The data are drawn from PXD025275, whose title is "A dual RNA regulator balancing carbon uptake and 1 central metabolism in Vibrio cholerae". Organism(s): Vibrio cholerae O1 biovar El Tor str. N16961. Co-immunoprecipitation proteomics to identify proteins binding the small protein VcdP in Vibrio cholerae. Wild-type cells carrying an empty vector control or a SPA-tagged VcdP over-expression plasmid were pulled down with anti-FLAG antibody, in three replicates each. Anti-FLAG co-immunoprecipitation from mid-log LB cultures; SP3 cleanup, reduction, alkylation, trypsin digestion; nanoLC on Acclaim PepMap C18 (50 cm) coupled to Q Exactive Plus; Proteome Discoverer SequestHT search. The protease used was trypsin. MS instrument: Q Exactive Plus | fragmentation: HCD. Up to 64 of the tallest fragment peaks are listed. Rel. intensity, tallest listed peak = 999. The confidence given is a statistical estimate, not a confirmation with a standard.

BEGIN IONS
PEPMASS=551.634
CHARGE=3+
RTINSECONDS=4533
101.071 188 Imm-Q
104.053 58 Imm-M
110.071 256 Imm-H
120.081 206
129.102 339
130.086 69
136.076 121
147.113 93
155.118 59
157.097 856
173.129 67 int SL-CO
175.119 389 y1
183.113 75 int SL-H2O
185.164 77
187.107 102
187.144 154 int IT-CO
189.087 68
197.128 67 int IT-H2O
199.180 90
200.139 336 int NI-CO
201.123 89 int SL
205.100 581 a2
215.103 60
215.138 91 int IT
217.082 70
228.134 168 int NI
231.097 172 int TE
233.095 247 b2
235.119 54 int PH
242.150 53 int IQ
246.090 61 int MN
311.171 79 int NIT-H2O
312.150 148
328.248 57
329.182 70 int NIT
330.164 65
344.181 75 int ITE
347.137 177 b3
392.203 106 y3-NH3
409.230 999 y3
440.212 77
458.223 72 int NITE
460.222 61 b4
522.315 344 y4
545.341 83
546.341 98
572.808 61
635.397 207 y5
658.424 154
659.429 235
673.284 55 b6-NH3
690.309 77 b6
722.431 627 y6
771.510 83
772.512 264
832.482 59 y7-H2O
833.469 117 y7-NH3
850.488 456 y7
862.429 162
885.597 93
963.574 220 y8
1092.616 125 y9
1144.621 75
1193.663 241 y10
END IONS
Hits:
1) TMNITEIQSLLPHR	very high, 99%
Modified residues: none; Cleavages seen: 11 of 13; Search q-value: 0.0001; Protein: 3-hydroxyacyl-[acyl-carrier-protein] dehydratase FabZ (fabZ, Q9KPW3); Location: 10-23